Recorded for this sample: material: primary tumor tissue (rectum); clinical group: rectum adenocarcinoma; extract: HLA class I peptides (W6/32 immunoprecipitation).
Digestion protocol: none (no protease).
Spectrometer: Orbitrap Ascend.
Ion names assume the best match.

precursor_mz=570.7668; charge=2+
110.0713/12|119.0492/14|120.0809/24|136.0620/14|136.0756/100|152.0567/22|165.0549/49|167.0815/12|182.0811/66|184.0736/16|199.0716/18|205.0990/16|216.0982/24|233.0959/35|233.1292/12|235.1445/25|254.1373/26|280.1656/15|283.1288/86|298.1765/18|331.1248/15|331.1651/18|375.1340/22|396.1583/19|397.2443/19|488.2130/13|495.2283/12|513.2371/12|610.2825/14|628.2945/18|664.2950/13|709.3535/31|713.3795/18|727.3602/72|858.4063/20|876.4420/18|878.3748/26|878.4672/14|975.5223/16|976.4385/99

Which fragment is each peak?
182.0811 y1 +Y | 283.1288 y2 +T | 513.2371 y4 +VM | 216.0982 b2 +NT | 331.1248 b3 +D | 628.2945 b6 +PSI | 727.3602 b7 +V | 858.4063 b8 +M | 396.1583 y3-H2O | 495.2283 y4-H2O | 199.0716 b2-NH3 | 610.2825 b6-H2O | 709.3535 b7-H2O | 205.0990 int(MT-CO) | 233.0959 int(MT) | 280.1656 int(PSI-H2O) | 298.1765 int(PSI) | 397.2443 int(PSIV) | 136.0756 imm(Y)

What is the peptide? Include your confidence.
* NTDPSIVMTY (firm)